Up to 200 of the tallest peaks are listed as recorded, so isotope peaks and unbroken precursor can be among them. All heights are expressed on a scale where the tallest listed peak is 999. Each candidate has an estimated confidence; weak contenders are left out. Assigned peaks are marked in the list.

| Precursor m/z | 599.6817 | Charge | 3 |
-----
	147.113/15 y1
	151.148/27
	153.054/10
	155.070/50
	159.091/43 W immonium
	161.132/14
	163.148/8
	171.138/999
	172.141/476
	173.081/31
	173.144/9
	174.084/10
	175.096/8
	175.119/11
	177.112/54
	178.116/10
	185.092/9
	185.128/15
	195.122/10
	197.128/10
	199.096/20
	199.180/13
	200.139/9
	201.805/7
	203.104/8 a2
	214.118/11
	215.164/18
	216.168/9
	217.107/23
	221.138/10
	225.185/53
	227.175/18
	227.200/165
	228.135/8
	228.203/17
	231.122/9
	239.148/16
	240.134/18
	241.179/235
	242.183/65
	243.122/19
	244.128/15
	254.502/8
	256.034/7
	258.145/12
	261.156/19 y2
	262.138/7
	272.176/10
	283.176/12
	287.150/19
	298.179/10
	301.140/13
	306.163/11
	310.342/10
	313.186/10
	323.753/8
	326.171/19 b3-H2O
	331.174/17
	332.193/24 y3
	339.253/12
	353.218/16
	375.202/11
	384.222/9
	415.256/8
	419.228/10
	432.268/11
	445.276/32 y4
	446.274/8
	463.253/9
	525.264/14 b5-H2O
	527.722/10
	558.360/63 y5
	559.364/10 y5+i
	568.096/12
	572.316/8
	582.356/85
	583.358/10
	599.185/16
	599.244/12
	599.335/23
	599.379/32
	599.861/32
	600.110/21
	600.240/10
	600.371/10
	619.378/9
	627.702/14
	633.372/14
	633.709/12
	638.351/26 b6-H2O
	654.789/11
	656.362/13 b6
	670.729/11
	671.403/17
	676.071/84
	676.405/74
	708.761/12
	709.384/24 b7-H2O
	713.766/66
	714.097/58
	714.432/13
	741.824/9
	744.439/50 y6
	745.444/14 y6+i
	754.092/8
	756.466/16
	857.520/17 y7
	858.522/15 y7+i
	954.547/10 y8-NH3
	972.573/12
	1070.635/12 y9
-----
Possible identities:
1. ETIAQLAVNLWLLANK, 0.90
Modifications: none
Share of listed intensity explained: 11%
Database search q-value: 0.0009
Species: Drosophila melanogaster
Order taken from the database: E1-L6, V8-N9

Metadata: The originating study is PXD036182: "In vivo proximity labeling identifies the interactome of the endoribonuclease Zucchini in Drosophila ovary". Source organism: Drosophila melanogaster. The sample: material: ovary; genotype: transgenic Zucchini-TurboID; treatment: bait: Zucchini-TurboID; extract: streptavidin-enriched biotinylated peptides. The enzyme used for digestion was trypsin. MS/MS on Orbitrap Eclipse, fragmentation by HCD.